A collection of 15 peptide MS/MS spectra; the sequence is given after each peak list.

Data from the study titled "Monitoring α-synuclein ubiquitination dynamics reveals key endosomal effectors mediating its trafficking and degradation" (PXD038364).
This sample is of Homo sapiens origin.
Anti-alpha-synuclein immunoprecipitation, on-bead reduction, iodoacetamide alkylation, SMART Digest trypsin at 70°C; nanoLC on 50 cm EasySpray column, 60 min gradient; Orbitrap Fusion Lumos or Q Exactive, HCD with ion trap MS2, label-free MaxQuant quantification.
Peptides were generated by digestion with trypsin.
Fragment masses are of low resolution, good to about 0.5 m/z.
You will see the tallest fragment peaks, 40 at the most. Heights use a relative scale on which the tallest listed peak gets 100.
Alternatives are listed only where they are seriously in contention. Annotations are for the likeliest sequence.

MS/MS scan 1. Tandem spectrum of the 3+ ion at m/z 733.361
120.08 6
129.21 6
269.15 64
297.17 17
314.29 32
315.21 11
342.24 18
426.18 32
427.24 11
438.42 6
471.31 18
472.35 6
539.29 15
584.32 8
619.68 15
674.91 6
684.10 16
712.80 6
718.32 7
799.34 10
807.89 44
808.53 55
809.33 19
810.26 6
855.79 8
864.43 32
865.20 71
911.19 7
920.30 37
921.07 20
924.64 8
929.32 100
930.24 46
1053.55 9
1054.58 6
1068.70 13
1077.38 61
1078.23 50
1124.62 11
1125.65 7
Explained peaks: y3 +YKK at 438.42; y7 at 924.64; y8 +E at 1053.55; y9 +A at 1124.62; y10++ +L at 619.68; y11++ +E at 684.10; y13++ +FT at 807.89; y13+++ at 539.29; y14++ +L at 864.43; y15++ +E at 929.32; b2 +C[+125.0477]L at 342.24; b3 +E at 471.31; b4 +L at 584.32; y1-H2O at 129.21; y11-H2O++ at 674.91; a2 at 314.29; y13-H2O++ or y13-NH3++ at 799.34; immonium F at 120.08; b3 M+1 at 472.35; y8 M+1 at 1054.58; y9 M+1 at 1125.65
Peptide matches:
1) C[+125.0477]LELFTELAEDKENYKK (0.90)
Taxon: Homo sapiens
Observed mass: 2197.061 Da

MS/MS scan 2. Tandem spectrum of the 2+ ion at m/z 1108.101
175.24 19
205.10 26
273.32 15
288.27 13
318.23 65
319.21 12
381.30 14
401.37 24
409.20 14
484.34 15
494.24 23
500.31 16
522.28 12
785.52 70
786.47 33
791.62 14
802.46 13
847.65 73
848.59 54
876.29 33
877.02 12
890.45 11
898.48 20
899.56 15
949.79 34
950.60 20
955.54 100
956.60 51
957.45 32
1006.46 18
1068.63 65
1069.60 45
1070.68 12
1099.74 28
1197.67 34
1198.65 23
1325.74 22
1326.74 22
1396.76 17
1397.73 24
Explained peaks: y1 +R at 175.24; y2 +I at 288.27; y3 +L at 401.37; y4 +V at 500.31; y6 +GC[+125.0477] at 785.52; y7 +L at 898.48; y8 +G at 955.54; y9 +L at 1068.63; y10 +E at 1197.67; y11 +Q at 1325.74; y12 +A at 1396.76; y15++ +PSL at 847.65; y16++ +G at 876.29; y17++ +F at 949.79; b2 +GF at 205.10; b3 +L at 318.23; b5 +FG at 522.28; b9 at 890.45; b8-NH3 at 802.46; a5 at 494.24; y6 M+1 at 786.47; y8 M+1 at 956.60; y9 M+1 at 1069.60; y10 M+1 at 1198.65; y11 M+1 at 1326.74
Peptide matches:
1) GFLFGPSLAQELGLGC[+125.0477]VLIR (0.90)
Taxon: Homo sapiens
Observed mass: 2214.187 Da

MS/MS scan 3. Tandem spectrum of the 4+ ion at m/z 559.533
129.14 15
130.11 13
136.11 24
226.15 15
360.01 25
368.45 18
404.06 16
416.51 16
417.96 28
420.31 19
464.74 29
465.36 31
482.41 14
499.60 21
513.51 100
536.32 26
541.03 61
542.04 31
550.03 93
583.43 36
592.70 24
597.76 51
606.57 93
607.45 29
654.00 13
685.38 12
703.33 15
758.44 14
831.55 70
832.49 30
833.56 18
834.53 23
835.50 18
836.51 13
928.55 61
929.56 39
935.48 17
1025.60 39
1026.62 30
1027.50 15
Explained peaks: y6 at 606.57; y9 +AGP at 831.55; y9++ at 416.51; y10 +P at 928.55; b5 at 536.32; b11++ at 597.76; y1-H2O at 129.14; y7-H2O at 685.38; y7 or b13++ at 703.33; y9 M+1 at 832.49; y10 M+1 at 929.56
Peptide matches:
1) GHIDLAEVEMVIPAGPSM[Oxidation]GAPK (0.90)
PTMs: oxidation on M18
Molecular formula: C97H159N25O31S2
Taxon: Homo sapiens
Observed mass: 2234.103 Da

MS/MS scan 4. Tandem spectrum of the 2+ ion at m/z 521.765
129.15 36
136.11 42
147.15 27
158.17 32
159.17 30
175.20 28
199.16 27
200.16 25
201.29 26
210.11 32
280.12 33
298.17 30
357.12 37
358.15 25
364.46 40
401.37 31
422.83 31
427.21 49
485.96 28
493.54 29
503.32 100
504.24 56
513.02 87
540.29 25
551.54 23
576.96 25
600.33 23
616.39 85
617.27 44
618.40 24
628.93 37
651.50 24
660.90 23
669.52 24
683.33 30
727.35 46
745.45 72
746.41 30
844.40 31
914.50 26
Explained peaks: y1 +K at 147.15; y3 +C[+125.0477]K at 503.32; y4 +L at 616.39; y5 +E at 745.45; y6 +V at 844.40; y6++ at 422.83; b2 +[-17.0265]-QS at 199.16; b3 +V at 298.17; b4 +E at 427.21; b5 +L at 540.29; y1-H2O at 129.15; y7-NH3 at 914.50; b3-H2O at 280.12; precursor-H2O++ at 513.02; y4 M+1 at 617.27; y5 M+1 at 746.41
Peptide matches:
1) [-17.0265]-QSVELC[+125.0477]KK (0.90)
Observed mass: 1041.515 Da

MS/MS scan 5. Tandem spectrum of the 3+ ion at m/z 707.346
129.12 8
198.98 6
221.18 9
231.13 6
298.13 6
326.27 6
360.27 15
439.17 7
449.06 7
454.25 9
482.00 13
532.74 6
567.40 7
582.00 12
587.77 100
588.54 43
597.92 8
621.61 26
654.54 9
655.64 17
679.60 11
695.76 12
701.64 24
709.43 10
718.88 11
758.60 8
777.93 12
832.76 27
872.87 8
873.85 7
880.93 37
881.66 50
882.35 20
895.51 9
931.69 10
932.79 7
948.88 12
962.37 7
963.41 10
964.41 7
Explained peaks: y7 at 758.60; y8 +H at 895.51; y11++ +LAD at 597.92; y12++ +L at 654.54; y13++ +Q at 718.88; y14++ +C[+125.0477] at 832.76; y15++ +P at 880.93; y15+++ at 587.77; y16++ +T at 931.69; y16+++ at 621.61; b3 +[-17.0265]-QFT at 360.27; y1-H2O at 129.12; b4-H2O at 439.17; a2 at 231.13; precursor-H2O+++ at 701.64
Peptide matches:
1) [-17.0265]-QFTPC[+125.0477]QLLADHANSPNKK (0.90)
Taxon: Homo sapiens
Observed mass: 2119.016 Da

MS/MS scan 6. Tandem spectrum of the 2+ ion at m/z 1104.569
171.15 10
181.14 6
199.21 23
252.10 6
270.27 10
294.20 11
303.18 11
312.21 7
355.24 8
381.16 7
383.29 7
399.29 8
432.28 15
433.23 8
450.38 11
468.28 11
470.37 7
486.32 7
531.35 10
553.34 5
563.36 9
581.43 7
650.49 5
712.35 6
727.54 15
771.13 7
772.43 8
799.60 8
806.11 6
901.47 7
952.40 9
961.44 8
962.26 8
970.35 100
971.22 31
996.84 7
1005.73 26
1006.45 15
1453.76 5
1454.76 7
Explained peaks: y3 +AGR at 303.18; y4 +E at 432.28; y5 +V at 531.35; y7 +QL at 772.43; y8 +E at 901.47; y12 at 1453.76; y13++ +S at 771.13; y17++ at 970.35; y18++ +A at 1005.73; b2 +VV at 199.21; b3 +A at 270.27; b5 +PT at 468.28; b6 +I at 581.43; b2-H2O at 181.14; b3-H2O at 252.10; b5-H2O at 450.38; b6-H2O at 563.36; b7-H2O at 650.49; a2 at 171.15; a6 at 553.34; y12++ or a8 at 727.54
Peptide matches:
1) VVAPTISSPVC[+125.0477]QEQLVEAGR (0.90)
Taxon: Homo sapiens
Observed mass: 2207.123 Da

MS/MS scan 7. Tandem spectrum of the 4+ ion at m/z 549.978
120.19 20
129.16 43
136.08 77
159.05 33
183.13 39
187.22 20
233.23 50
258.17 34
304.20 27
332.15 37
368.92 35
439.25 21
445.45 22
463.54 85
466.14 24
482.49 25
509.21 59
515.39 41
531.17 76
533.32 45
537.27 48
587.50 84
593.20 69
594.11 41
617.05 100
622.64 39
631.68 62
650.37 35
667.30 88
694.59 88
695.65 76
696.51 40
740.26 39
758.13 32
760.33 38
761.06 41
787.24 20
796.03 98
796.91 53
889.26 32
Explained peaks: y11++ at 760.33; y12++ +A at 796.03; y12+++ at 531.17; y13++ +W at 889.26; y13+++ at 593.20; b2 +EG at 187.22; b5++ +YAW at 304.20; y12-H2O++ or y12-NH3++ at 787.24; immonium Y at 136.08; immonium W at 159.05
Peptide matches:
1) EGYAWAEDKEHC[+125.0477]EEYGR (0.90)
Taxon: Homo sapiens
Observed mass: 2195.883 Da

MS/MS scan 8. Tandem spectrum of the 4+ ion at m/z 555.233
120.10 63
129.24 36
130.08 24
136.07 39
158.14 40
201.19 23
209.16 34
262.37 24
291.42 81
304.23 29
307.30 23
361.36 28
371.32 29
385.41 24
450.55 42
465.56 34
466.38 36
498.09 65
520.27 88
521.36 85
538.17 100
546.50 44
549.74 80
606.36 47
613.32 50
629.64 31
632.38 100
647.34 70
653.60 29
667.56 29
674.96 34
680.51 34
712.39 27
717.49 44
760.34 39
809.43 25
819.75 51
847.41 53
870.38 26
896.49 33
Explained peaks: y3 +KYR at 466.38; y9++ at 606.36; y10++ +H at 674.96; y10+++ at 450.55; b8 at 870.38; b14++ at 819.75; immonium Y at 136.07
Peptide matches:
1) DDDRTPGLHGDC[+125.0477]DDDKYR (0.90)
Taxon: Homo sapiens
Observed mass: 2216.903 Da

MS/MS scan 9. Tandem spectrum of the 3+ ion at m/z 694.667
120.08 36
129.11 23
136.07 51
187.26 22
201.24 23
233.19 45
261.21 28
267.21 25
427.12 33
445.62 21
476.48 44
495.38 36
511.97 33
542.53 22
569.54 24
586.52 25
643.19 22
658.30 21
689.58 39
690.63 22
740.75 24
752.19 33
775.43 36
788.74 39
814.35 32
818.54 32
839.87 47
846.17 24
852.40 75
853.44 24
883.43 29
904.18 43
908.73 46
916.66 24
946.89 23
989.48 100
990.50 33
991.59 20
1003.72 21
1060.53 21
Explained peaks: y8 at 989.48; y8++ at 495.38; y9 +A at 1060.53; y16++ at 904.18; b5 at 542.53; b6 +F at 689.58; b7 +Y at 852.40; b8++ +V at 476.48; b9++ +A at 511.97; immonium F at 120.08; immonium Y at 136.07; b6 M+1 at 690.63; b7 M+1 at 853.44; y8 M+1 at 990.50
Peptide matches:
1) HHGIPFYVAAPSSSC[+125.0477]DLR (0.90)
Taxon: Homo sapiens
Observed mass: 2080.979 Da

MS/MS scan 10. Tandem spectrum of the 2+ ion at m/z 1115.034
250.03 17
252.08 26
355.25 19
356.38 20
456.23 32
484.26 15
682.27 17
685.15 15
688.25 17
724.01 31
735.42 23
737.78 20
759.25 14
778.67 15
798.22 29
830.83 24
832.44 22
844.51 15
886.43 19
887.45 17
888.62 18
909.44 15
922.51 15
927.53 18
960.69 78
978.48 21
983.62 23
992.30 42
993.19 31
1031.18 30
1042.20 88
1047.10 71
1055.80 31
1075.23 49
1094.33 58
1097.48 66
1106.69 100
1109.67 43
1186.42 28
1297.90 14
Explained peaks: y4 at 456.23; y8 at 832.44; y9 +K at 960.69; y10 +H at 1097.48; b2 +HN at 252.08; b8 at 1031.18; b17++ at 992.30; b18++ +V at 1042.20; b4-H2O at 484.26
Peptide matches:
1) HNSYTC[+125.0477]EATHKTSTSPIVK (0.90)
Observed mass: 2228.053 Da

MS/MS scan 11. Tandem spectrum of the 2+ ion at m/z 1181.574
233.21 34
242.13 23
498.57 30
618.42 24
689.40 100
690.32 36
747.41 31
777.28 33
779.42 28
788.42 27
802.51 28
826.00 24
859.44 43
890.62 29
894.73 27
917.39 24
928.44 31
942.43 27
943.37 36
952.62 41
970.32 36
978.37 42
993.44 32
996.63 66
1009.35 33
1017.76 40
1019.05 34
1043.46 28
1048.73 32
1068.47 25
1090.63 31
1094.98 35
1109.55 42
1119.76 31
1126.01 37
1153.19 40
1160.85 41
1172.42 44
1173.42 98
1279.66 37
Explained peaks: y5 at 618.42; y6 +A at 689.40; y7 +V at 788.42; y8 +A at 859.44; y9 +H at 996.63; y10 +I at 1109.55; y12 +GL at 1279.66; y14++ +TI at 747.41; y19++ at 1019.05; y21++ +TI at 1126.01; b9 at 970.32; a9 at 942.43; precursor-H2O++ at 1172.42; y6 M+1 at 690.32
Peptide matches:
1) [-17.0265]-QTIGNSC[+125.0477]GTIGLIHAVANNQDK (0.90)
Taxon: Homo sapiens
Observed mass: 2361.133 Da

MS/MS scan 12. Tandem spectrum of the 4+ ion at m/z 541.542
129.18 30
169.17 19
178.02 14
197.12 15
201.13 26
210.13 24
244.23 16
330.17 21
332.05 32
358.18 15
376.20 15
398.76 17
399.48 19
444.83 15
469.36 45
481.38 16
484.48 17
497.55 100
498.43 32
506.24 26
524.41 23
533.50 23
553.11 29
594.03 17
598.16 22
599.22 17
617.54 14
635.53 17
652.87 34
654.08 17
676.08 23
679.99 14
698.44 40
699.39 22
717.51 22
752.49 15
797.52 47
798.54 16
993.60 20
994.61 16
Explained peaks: y2 +PK at 244.23; y4 +PK at 469.36; y6 +TQ at 698.44; y7 +V at 797.52; y7++ at 399.48; y9 +PV at 993.60; y9++ at 497.55; y9+++ at 332.05; y11++ +C[+125.0477]E at 676.08; b4 at 484.48; y1-H2O at 129.18; y12-H2O++ at 717.51; y6 M+1 at 699.39; y7 M+1 at 798.54; y9 M+1 at 994.61
Peptide matches:
1) IKELNNTC[+125.0477]EPVVTQPKPK (0.90)
Taxon: Homo sapiens
Observed mass: 2162.139 Da

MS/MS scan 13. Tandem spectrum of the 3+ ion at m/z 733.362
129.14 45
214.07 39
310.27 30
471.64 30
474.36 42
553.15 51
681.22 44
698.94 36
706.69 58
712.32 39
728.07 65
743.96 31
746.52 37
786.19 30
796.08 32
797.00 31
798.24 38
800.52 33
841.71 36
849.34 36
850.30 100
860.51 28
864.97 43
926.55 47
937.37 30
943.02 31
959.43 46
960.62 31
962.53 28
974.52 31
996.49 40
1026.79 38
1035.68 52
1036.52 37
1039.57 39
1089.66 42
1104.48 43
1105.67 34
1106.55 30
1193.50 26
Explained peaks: y2 +YK at 310.27; y4 +EN at 553.15; y5 +K at 681.22; y8 +AED at 996.49; y12++ at 743.96; y13++ +L at 800.52; y14++ +E at 864.97; y16++ +C[+125.0477]L at 1035.68; b5 at 712.32; b8 +FTE at 1089.66; b16++ at 1026.79; y1-H2O at 129.14
Peptide matches:
1) KC[+125.0477]LELFTELAEDKENYK (0.90)
Taxon: Homo sapiens
Observed mass: 2197.064 Da

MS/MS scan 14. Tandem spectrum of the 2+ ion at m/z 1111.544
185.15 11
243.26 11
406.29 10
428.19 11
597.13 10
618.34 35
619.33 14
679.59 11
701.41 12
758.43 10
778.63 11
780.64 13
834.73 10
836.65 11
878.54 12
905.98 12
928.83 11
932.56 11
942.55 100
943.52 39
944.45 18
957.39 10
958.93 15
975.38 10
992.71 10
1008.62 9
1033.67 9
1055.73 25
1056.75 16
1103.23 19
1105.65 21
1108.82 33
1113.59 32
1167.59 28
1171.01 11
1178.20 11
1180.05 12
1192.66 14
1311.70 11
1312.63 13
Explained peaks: y4 at 406.29; y6 +PD at 618.34; y9 +PNL at 942.55; y10 +L at 1055.73; y11 +H at 1192.66; y11++ at 597.13; b6 at 701.41; b9 +C[+125.0477]TH at 1167.59; y6 M+1 at 619.33; y9 M+1 at 943.52; y10 M+1 at 1056.75
Peptide matches:
1) [-17.0265]-QLLTDFC[+125.0477]THLPNLPDSTAK (0.90)
Taxon: Homo sapiens
Observed mass: 2221.073 Da

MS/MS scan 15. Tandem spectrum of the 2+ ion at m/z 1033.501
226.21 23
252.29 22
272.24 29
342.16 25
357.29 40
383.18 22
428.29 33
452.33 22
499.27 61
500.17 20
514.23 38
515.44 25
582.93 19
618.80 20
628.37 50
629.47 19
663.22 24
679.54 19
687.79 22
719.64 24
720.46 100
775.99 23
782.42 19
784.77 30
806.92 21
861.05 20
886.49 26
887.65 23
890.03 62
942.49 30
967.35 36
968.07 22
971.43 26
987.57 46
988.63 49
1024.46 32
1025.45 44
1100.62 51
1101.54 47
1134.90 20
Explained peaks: y8 at 886.49; y9 +T at 987.57; y10 +I at 1100.62; y14++ at 784.77; b2 +C[+125.0477]Q at 357.29; b3 +A at 428.29; b4 +A at 499.27; b5 +E at 628.37; b16++ at 890.03; precursor-H2O++ at 1024.46; b4 M+1 at 500.17; b5 M+1 at 629.47
Peptide matches:
1) C[+125.0477]QAAEPQIITGSHDTTIR (0.90)
Taxon: Homo sapiens
Observed mass: 2064.987 Da